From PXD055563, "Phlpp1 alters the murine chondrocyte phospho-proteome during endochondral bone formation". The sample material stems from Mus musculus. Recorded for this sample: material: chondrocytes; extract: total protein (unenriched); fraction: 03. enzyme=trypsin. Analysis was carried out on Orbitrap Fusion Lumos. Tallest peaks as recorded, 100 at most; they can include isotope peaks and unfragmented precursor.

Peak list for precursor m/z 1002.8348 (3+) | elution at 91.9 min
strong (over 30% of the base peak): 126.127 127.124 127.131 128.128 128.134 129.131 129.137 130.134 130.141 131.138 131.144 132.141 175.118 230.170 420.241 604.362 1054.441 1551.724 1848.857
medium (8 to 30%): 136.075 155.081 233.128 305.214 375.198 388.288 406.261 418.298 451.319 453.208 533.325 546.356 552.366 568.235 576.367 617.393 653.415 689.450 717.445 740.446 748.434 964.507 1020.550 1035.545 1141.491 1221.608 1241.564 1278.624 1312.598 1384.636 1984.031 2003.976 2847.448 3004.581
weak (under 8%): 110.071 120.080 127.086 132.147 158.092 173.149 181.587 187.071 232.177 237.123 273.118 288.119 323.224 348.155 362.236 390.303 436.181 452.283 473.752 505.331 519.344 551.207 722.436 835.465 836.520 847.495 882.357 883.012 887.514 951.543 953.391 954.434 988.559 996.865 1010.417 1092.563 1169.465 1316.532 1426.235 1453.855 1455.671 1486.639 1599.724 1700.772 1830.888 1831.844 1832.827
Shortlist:
1. [+304.2071]-IQAMSEAGEGPYSETYTFSTTK[+304.2071] - 99%
Mods: a TMTpro tag on the N-terminus and a TMTpro tag on K22
Calculated monoisotopic mass: 3005.4825 Da
Precursor error: +0.0 ppm
Share of listed intensity explained: 63%
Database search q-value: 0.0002
Measured neutral mass: 3005.483 Da
Order not fixed by the main ion series: P11-Y16
What each peak is: Imm-F (120.080); reporter (126.127); reporter (127.124); reporter (127.131); reporter (128.128); reporter (128.134); reporter (129.131); reporter (129.137); reporter (130.134); reporter (130.141); reporter (131.138); reporter (131.144); reporter (132.141); reporter (132.147); Imm-Y (136.075); tag ion (305.214); a1 (390.303); b1 (418.298); y1 (451.319); b2 (546.356); y2 (552.366); b3 (617.393); y3 (653.415); y4-H2O (722.436); y4 (740.446); b4 (748.434); b5 (835.465); y5 (887.514); b6 (964.507); y6 (988.559); b7 (1035.545); b8 (1092.563); b9 (1221.608); b10 (1278.624)
Probable co-eluting peptide: [+304.2071]-DIAITSDK[+304.2071]PAAAVGMAGSFTDAER (3+), giving y1 (175.118); y3 (375.198); b2 (533.325); b3 (604.362); b4 (717.445); b7 (1020.550); y11 (1141.491)